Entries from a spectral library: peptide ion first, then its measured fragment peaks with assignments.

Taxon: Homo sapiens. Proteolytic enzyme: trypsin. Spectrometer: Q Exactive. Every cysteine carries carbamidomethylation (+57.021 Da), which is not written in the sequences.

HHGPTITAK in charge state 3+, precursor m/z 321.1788
530.247 10 <b5>
512.236 17 <b5-H2O>
477.200 8
432.280 9 <y4>
375.177 10
332.146 55 <b3>
319.197 44 <y3>
314.136 100 <b3-H2O>
299.166 13
275.125 86 <b2>
258.098 28
256.622 15 <b5-H2O++>
251.630 7
247.130 9 <a2>
243.115 7
242.624 8
223.082 8
218.150 45 <y2>
215.139 12 <internal-TI>
201.106 17
200.139 11 <y2-H2O>
197.128 10 <internal-TI-H2O>
195.088 12 <internal-HG>
187.144 20 <internal-TI-CO>
175.119 7
173.092 11 <internal-TA>
171.113 7
166.577 8 <b3++>
152.579 14
149.023 21
147.113 93 <y1>
145.097 28 <internal-TA-CO>
138.066 27 <b2++>
136.076 11
130.086 76 <y1-NH3>
129.102 92 <y1-H2O>
127.087 10
124.069 9
110.072 97 <imm H>
101.071 9
Probability: 0.99

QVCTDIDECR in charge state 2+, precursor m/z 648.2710
1068.406 66 <y8>
1026.496 22
908.376 44 <y7>
807.328 50 <y6>
785.388 21
783.409 16
728.368 21
726.387 17
692.302 57 <y5>
639.265 15 <prec-H2O++>
584.313 30
579.217 45 <y4>
464.192 61 <y3>
377.111 22 <internal-CTD>
371.137 17 <b3-NH3>
335.149 66 <y2>
318.122 15 <y2-NH3>
283.140 17
232.140 37
228.134 19 <b2>
211.108 22 <b2-NH3>
210.123 38 <b2-H2O>
208.108 17
200.139 93 <a2>
187.071 16
183.113 100
182.129 93
175.119 51 <y1>
171.076 48
155.118 23
155.081 59
143.081 27
133.043 96 <imm C(cam)>
129.102 23
129.066 18
127.087 60
116.071 20
115.087 17
110.071 15
101.071 25 <a1>
Probability: 0.99